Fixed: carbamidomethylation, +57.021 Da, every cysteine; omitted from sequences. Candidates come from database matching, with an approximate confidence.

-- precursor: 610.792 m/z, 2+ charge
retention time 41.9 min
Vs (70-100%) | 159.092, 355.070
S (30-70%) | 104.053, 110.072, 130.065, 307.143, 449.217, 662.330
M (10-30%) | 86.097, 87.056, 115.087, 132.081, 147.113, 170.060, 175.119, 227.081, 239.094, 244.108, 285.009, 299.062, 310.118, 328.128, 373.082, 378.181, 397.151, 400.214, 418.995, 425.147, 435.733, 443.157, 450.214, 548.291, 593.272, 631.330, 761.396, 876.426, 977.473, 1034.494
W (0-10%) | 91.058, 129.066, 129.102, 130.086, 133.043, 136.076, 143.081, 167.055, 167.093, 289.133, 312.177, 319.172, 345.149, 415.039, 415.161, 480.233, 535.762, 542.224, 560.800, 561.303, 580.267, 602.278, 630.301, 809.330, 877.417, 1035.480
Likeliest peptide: WGTDVNVAACK (99%)
Chemical formula: C52H81N15O17S
Taxon: Homo sapiens
Precursor neutral mass: 1219.569 Da
Order taken from the database: none
Ion assignments: 159.092: immonium W; 662.330: y6; 449.217: y4; 307.143: y2; 378.181: y3; 761.396: y7; 244.108: b2; 876.426: y8; 548.291: y5; 977.473: y9; 1034.494: y10; 147.113: y1; 87.056: immonium N; 129.102: y1-H2O; 133.043: immonium C(cam); 130.086: y1-NH3; 480.233: y9-H2O++; 602.278: parent-NH3++; 289.133: y2-H2O

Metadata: The biological source of the sample is Homo sapiens. How were the ions fragmented? By HCD.